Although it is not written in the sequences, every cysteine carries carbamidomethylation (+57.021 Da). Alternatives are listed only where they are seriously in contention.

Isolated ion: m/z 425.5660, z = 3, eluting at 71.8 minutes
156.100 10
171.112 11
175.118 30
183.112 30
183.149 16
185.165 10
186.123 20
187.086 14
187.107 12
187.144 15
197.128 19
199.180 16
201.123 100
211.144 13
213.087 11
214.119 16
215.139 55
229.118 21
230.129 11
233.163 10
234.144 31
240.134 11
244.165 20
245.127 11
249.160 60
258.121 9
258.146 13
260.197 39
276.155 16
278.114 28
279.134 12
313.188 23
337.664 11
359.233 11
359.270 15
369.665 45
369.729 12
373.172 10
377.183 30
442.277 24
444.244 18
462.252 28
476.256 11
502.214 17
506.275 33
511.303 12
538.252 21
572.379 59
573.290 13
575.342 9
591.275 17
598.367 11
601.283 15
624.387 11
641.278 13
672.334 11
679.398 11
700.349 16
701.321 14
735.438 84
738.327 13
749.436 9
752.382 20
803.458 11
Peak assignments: y2 +SK (234.14), y4 +EV (462.25), y5 +I (575.34), y7 +EV (803.46), b2 +DI (229.12), b5 +DKE (601.28), b6 +V (700.35), y4-H2O (444.24), a2 (201.12), a5 (573.29)
Call: DIDKEVIEVSK - 0.85
Mods: none; Calculated monoisotopic mass: 1273.6765 Da; Precursor error: -0.3 ppm; Cleavages seen: 6 of 10; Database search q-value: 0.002; Specificity: one end was not made by the enzyme

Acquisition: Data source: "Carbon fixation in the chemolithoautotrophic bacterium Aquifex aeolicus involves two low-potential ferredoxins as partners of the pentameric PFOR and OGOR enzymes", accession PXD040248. The specimen is from Aquifex aeolicus. Recorded for this sample: strain: VF5; material: cells; medium: SME mineral medium with thiosulfate under H2/CO2; time: late exponential phase; extract: total protein extract (5% SDS), S-Trap digestion. The proteins were cleaved with trypsin. The peptide ions were fragmented by HCD; the mass spectrometer was Q Exactive.